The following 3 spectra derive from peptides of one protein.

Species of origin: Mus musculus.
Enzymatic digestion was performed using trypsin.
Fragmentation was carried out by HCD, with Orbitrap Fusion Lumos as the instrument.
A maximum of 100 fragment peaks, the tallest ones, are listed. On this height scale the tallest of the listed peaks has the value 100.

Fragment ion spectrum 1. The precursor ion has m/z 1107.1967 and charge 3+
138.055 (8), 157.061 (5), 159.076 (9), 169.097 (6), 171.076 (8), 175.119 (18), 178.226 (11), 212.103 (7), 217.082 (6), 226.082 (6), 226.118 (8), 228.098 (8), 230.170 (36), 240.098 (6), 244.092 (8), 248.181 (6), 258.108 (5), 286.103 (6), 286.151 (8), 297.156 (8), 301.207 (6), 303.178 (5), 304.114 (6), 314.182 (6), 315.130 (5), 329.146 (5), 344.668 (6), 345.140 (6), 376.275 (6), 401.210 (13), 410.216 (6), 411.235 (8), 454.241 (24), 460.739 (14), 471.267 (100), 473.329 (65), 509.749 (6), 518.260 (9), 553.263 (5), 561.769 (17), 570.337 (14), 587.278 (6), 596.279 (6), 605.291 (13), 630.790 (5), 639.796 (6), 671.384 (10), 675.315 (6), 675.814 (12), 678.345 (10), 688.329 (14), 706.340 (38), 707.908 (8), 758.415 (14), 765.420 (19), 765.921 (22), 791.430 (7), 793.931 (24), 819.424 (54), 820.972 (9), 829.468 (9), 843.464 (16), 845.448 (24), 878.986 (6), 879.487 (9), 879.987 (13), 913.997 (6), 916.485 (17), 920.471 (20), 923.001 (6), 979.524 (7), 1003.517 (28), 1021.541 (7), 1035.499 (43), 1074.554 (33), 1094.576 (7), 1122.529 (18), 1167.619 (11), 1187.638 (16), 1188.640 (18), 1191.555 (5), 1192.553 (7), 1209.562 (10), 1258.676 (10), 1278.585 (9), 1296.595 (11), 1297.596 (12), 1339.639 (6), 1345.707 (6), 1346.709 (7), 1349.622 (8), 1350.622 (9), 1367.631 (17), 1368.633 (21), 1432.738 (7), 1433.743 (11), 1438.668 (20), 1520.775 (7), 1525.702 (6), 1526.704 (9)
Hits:
1) [TMT6plex]-AGC[Carbamidomethyl]STITDSSSAASTSSSSSAIASASSTVPAGAR | 0.99
Peak assignments: internal SA at 159.076, internal PA at 169.097, y1 at 175.119, internal TD at 217.082, internal PAG at 226.118, tag ion at 230.170, internal TDS-H2O at 286.103, y3-NH3 at 286.151, internal PAGA at 297.156, b1 at 301.207, y3 at 303.178, internal TDS at 304.114, y5-NH3 at 454.241, y5 at 471.267, b3 at 518.260, y6 at 570.337, b4-H2O at 587.278, b4 at 605.291, y7 at 671.384, a5 at 678.345, b5-H2O at 688.329, b5 at 706.340, y8 at 758.415, a6 at 791.430, b6 at 819.424, y9 at 845.448, y10 at 916.485, b7 at 920.471, y11 at 1003.517, b8 at 1035.499, y12 at 1074.554, b9 at 1122.529, y13 at 1187.638, y13 M+1 at 1188.640, b10-H2O at 1191.555, b10-H2O M+1 at 1192.553, b10 at 1209.562, y14 at 1258.676, b11-H2O at 1278.585, b11 at 1296.595, b11 M+1 at 1297.596, a12 at 1339.639, y15 at 1345.707, y15 M+1 at 1346.709, b12-H2O at 1349.622, b12-H2O M+1 at 1350.622, b12 at 1367.631, b12 M+1 at 1368.633, y16 at 1432.738, y16 M+1 at 1433.743, b13 at 1438.668, b14 at 1525.702, b14 M+1 at 1526.704

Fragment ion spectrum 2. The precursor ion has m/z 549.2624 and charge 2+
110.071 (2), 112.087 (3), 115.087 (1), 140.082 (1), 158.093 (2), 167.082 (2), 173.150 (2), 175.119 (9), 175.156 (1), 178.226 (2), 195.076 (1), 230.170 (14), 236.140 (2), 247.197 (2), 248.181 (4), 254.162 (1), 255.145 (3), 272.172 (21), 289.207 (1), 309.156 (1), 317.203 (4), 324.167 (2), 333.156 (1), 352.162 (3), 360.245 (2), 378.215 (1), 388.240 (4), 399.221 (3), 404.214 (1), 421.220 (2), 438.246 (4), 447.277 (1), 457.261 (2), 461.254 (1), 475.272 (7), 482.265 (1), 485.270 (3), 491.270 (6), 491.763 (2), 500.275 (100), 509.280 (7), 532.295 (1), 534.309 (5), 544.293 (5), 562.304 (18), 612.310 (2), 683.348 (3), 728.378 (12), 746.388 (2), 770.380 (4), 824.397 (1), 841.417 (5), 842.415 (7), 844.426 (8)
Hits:
1) [TMT6plex]-SASSPS[Phospho]PR | 0.99
Peak assignments: imm R-NH3 at 112.087, y1-NH3 at 158.093, y1 at 175.119, tag ion at 230.170, y2-H2O at 254.162, y2-NH3 at 255.145, y2 at 272.172, a1 at 289.207, b1 at 317.203, a2 at 360.245, b2 at 388.240, y4-H3PO4 at 438.246, a3 at 447.277, b3-H2O at 457.261, b3 at 475.272, precursor-H3PO4++ at 500.275, a4 at 534.309, b4-H2O at 544.293, b4 at 562.304, y6-H3PO4 at 612.310, y7-H3PO4 at 683.348, b6-H3PO4 at 728.378

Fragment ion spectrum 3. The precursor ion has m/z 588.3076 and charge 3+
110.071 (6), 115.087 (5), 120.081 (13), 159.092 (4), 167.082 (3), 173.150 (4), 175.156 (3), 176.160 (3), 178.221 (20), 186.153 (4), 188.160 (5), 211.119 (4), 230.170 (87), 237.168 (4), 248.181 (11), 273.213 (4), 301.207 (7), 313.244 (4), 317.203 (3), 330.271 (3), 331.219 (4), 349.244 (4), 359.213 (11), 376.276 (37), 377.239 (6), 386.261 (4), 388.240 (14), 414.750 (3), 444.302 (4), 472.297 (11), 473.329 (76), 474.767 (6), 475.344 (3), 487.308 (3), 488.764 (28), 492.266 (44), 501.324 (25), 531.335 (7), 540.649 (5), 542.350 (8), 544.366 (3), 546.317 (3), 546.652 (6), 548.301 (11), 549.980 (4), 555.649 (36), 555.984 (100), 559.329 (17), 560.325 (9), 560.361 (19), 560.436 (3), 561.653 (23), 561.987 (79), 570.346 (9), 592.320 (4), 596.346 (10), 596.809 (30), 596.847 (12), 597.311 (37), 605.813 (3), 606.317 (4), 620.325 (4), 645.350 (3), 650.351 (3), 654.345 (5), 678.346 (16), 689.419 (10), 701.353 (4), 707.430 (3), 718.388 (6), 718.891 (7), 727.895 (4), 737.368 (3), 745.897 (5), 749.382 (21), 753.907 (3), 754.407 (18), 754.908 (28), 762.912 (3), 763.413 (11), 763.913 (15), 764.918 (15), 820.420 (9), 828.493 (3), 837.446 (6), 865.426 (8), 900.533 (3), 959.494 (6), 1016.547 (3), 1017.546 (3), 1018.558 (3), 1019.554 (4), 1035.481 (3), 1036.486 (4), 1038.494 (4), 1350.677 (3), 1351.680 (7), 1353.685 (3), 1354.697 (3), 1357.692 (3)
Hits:
1) [TMT6plex]-FDWAARFS[Phospho]PK[TMT6plex] | 0.99
Peak assignments: imm F at 120.081, imm W at 159.092, tag ion at 230.170, y2++ at 237.168, a1 at 349.244, y1 at 376.276, b1 at 377.239, y2 at 473.329, b6++ at 488.764, b2 at 492.266, y3-H3PO4 at 542.350, precursor-H3PO4+++ at 555.649, b8-H3PO4++ at 596.809, b8-H3PO4++ M+1 at 597.311, a3 at 650.351, b3 at 678.346, y4-H3PO4 at 689.419, b4 at 749.382, b5 at 820.420, b6-NH3 at 959.494

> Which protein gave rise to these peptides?
E3 ubiquitin-protein ligase TRIP12 (Trip12, G5E870).